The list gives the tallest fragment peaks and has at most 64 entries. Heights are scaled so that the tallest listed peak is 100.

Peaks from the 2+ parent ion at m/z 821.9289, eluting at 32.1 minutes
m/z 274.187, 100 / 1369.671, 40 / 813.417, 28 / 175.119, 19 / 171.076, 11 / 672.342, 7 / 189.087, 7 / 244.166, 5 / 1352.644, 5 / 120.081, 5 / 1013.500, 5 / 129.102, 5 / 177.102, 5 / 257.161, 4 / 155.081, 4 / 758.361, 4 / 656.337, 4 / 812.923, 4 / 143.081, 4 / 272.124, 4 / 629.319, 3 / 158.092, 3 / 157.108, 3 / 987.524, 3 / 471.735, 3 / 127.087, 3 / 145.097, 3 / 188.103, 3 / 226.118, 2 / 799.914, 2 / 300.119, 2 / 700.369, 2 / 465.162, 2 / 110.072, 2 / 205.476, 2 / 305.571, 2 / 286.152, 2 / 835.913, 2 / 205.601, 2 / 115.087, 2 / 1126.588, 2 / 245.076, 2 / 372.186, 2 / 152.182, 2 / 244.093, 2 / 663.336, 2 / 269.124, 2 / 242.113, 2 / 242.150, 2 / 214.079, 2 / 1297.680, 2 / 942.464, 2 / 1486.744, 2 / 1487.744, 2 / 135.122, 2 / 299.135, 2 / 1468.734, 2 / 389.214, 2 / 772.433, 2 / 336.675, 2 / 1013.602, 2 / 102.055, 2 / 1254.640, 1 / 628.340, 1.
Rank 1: RELQETNAALQDVR
Assignment confidence: almost certain
Calculated mass: 1641.8434 Da
Cleavages seen: 10 of 13
Measured neutral mass: 1641.843 Da
Specificity: one end was not made by the enzyme
Marked peaks:
m/z 274.187, 100 "y2" / 1369.671, 40 "b12" / 813.417, 28 "prec-NH3 2+" / 175.119, 19 "y1" / 171.076, 11 "?" / 672.342, 7 "?" / 189.087, 7 "?" / 244.166, 5 "?" / 1352.644, 5 "b12-NH3" / 120.081, 5 "?" / 1013.500, 5 "b9" / 129.102, 5 "?" / 177.102, 5 "?" / 257.161, 4 "y2-NH3" / 155.081, 4 "?" / 758.361, 4 "?" / 656.337, 4 "b5" / 812.923, 4 "prec-H2O 2+" / 143.081, 4 "internal AA" / 272.124, 4 "?" / 629.319, 3 "?" / 158.092, 3 "y1-NH3" / 157.108, 3 "y1-H2O" / 987.524, 3 "y9" / 471.735, 3 "b8 2+" / 127.087, 3 "?" / 145.097, 3 "?" / 188.103, 3 "?" / 226.118, 2 "?" / 799.914, 2 "?" / 300.119, 2 "?" / 700.369, 2 "?" / 465.162, 2 "?" / 110.072, 2 "?" / 205.476, 2 "?" / 305.571, 2 "?" / 286.152, 2 "b2" / 835.913, 2 "?" / 205.601, 2 "?" / 115.087, 2 "internal AA-CO" / 1126.588, 2 "b10" / 245.076, 2 "?" / 372.186, 2 "y3-NH3" / 152.182, 2 "?" / 244.093, 2 "internal QD" / 663.336, 2 "?" / 269.124, 2 "b2-NH3" / 242.113, 2 "?" / 242.150, 2 "internal LQ" / 214.079, 2 "?" / 1297.680, 2 "?" / 942.464, 2 "b8" / 1486.744, 2 "y13" / 1487.744, 2 "y13 13C" / 135.122, 2 "?" / 299.135, 2 "?" / 1468.734, 2 "b13" / 389.214, 2 "y3" / 772.433, 2 "y7" / 336.675, 2 "?" / 1013.602, 2 "?" / 102.055, 2 "imm. E" / 1254.640, 1 "b11" / 628.340, 1 "a5".

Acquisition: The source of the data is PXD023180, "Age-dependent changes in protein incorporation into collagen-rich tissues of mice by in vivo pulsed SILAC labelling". Sample: Mus musculus. The sample: treatment: pulsed SILAC heavy lysine diet. The sample was digested using trypsin. Fragmentation | HCD.